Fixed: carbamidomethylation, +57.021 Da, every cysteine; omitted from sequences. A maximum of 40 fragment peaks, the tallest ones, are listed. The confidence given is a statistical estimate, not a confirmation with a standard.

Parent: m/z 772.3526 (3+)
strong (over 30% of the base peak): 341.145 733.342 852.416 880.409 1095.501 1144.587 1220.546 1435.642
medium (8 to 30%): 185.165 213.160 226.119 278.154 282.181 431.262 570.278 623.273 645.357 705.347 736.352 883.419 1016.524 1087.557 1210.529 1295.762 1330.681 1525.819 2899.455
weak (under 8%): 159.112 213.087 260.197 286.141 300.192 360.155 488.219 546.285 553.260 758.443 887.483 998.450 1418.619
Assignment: FREHYFPQDPDFITDEMK
Confidence: 0.99
Monoisotopic mass: 2314.0365 Da | Precursor mass error: -0.2 ppm | Cleavages seen: 10 of 17 | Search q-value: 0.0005 | Order not shown by the fragments: F1-H4, P7-Q8, T14-E16, M17-K18
Annotated peaks:
b6: 880.409
y9: 1095.501
a6: 852.416
b9: 1220.546
b5: 733.342
y12: 1435.642
int(PQD): 341.145
b4: 570.278
y5: 623.273
y7: 883.419
y10: 1210.529
a5: 705.347
int(PQ): 226.119
y6: 736.352
y2: 278.154
int(DP): 213.087
y12-NH3: 1418.619
y8: 998.450
b8 2+: 553.260
int(PDF): 360.155

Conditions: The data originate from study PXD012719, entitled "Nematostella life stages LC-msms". The sample derives from Nematostella vectensis. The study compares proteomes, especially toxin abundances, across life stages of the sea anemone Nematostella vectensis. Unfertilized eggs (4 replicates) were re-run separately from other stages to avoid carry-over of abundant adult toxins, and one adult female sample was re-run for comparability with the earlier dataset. The protein sample was treated with trypsin for digestion. Instrument = Q Exactive. The peak lists were processed by MaxQuant, which moves fragments of known charge to their 1+ m/z.